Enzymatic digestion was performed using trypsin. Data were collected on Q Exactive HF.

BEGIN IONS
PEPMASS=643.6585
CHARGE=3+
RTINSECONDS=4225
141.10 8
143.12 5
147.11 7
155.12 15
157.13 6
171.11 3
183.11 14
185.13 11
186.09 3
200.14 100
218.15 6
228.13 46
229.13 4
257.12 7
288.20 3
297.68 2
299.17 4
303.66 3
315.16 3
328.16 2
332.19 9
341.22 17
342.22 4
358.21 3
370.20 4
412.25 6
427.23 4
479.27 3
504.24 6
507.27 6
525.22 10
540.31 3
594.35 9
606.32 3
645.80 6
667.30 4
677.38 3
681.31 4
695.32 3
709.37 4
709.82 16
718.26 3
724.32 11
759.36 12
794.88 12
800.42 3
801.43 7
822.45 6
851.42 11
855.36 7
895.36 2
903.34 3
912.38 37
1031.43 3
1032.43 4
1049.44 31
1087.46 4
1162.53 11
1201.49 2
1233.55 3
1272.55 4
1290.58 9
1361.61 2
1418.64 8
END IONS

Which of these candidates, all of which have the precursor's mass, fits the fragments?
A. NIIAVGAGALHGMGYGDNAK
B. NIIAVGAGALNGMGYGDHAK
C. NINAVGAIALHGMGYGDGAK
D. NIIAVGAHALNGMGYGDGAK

(A)

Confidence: confident, 99%
Annotation:
  200.14 a2
  228.13 b2
  912.38 y9
  1049.44 y10
  341.22 b3
  709.82 y15(2+)
  794.88 y17(2+)
  759.36 y16(2+)
  724.32 y7
  185.13 internal-IA
  1162.53 y11
  851.42 y18(2+)
  525.22 y10(2+)
  1290.58 y13
  332.19 y3
  1418.64 y15
  257.12 internal-GAGA
  147.11 y1
  855.36 y8
  218.15 y2
  504.24 y5
  157.13 internal-IA-28
  412.25 b4
  645.80 y13(2+)
  143.12 internal-AV-28
  681.31 y14(2+)
  299.17 internal-AVGA
  667.30 y6
  186.09 internal-NA
  171.11 internal-AV
  1233.55 y12
  1031.43 y10-18
  315.16 y3-17
  1361.61 y14
  895.36 y9-17